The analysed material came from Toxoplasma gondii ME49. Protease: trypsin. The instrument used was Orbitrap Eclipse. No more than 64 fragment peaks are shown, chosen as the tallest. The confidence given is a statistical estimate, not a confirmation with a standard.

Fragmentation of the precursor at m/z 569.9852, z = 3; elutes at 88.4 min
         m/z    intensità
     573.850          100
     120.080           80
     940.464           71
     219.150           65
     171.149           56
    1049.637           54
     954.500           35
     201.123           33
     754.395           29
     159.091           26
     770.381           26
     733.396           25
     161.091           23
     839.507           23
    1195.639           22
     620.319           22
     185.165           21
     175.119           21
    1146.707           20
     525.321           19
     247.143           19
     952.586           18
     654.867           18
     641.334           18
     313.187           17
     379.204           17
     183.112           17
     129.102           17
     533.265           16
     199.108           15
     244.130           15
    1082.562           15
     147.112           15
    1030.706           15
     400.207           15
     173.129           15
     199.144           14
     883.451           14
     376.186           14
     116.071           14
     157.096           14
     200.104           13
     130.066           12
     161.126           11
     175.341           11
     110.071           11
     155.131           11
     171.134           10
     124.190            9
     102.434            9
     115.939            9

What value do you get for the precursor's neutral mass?
Taking the proton mass 1.00728 off the m/z and then multiplying by 3 gives 1706.934 Da.

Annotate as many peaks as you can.
175.119 = y1 +R; 641.334 = y5; 770.381 = y6 +E; 883.451 = y7 +I; 954.500 = y8 +A; 1082.562 = y9 +Q; 1195.639 = y10 +L; 654.867 = y11(2+) +I; 201.123 = b2 +LS; 244.130 = y4-NH3(2+); 533.265 = y9-NH3(2+); 183.112 = b2-H2O; 173.129 = a2; 313.187 = internal-AQI; 110.071 = imm(H)

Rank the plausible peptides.
LSAQILQAIEHISER
Confidence: almost certain, 99%
Not ruled out: none found

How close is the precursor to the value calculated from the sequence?
Error in ppm: +1.3 (calculated m/z 569.9845).

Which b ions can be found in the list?
b2.

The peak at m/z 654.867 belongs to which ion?
Ion y11(2+) is the peak at m/z 654.867: the last 11 residues (ILQAIEHISER), charge 2+.

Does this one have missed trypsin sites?
There are none.